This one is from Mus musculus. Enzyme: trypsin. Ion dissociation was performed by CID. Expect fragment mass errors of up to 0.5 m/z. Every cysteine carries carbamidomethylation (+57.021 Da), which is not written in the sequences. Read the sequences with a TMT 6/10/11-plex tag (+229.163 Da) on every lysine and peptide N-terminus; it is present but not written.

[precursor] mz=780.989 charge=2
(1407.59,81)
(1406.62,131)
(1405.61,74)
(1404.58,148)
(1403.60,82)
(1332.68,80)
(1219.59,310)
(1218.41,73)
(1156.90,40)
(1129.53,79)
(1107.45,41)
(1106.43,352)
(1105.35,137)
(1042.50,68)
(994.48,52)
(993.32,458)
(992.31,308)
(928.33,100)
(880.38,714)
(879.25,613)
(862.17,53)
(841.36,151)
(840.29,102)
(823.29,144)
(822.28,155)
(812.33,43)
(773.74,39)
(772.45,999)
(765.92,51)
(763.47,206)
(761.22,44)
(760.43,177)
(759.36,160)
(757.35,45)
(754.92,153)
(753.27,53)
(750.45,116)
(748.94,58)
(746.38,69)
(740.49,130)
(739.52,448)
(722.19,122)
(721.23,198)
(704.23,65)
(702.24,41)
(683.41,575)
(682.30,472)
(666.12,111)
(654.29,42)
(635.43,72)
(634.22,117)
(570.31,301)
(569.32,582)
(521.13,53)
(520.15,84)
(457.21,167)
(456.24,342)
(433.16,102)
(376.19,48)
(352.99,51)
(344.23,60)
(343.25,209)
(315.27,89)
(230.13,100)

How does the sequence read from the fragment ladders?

Precursor record: m/z 780.989 | charge 2+ | neutral mass 1559.963 Da.

y ladder, starting at 19.018 for water plus a proton, read from the C-terminus:
y1 376.19: +357.17 = K(+229.16)
y2 433.16: +56.97 = G
y3 520.15: +86.99 = S
y4 634.22: +114.07 = N
y5 721.23: +87.01 = S
y6 822.28: +101.05 = T
y7 879.25: +56.97 = G
y8 992.31: +113.06 = L/I
y9 1105.35: +113.04 = L/I
y10 1218.41: +113.06 = L/I
From the last y ion to the intact peptide (MH+): 342.56 = L/I with the terminal +229.16

Start at 1.007 (a proton) and follow the b series from the N-terminus:
b1 343.25: +342.24 = L/I with the terminal +229.16
b2 456.24: +112.99 = L/I
b3 569.32: +113.08 = L/I
b4 682.30: +112.98 = L/I
b5 739.52: +57.22 = G
b6 840.29: +100.77 = T

LLLLGTSNSGK, calculated mass 1559.965 Da, is the peptide that was matched. The ladders do not distinguish L from I.

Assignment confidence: very high, 99%
Fragment matches: 315.27 a(1) | 343.25 b(1) | 376.19 y(1) | 433.16 y(2) | 456.24 b(2) | 520.15 y(3) | 569.32 b(3) | 634.22 y(4) | 654.29 a(4) | 682.30 b(4) | 704.23 y(5)-NH3 | 721.23 y(5) | 739.52 b(5) | 740.49 b(5) M+1 | 812.33 a(6) | 822.28 y(6) | 840.29 b(6) | 862.17 y(7)-NH3 | 879.25 y(7) | 992.31 y(8) | 1105.35 y(9) | 1218.41 y(10)